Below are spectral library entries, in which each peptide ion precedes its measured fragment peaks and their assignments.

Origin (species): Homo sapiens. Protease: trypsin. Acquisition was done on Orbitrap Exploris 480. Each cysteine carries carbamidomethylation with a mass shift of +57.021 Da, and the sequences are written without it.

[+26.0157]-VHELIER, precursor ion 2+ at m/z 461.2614
110.072 11 H immonium
112.087 2 R-NH3 immonium
116.076 2
120.081 2
129.094 3
136.085 12
141.102 3
158.093 3 y1-NH3
164.098 7
169.098 1
175.119 20 y1
186.124 2
207.161 1
215.140 2 internal EL-CO
220.108 47
235.156 47 a2
243.133 5 internal EL
263.151 12 b2
269.125 3
287.140 5
293.125 3
304.162 2 y2
341.019 2
359.029 2
392.193 8 b3
398.719 5 y6²⁺
400.219 2 y3-NH3
402.241 4
411.727 38
417.246 6 y3
430.735 3
452.257 2 precursor-H2O²⁺
505.277 4 b4
530.331 25 y4
641.362 10 y5-H2O
659.372 100 y5
796.431 12 y6
806.417 2
Estimated probability: 0.90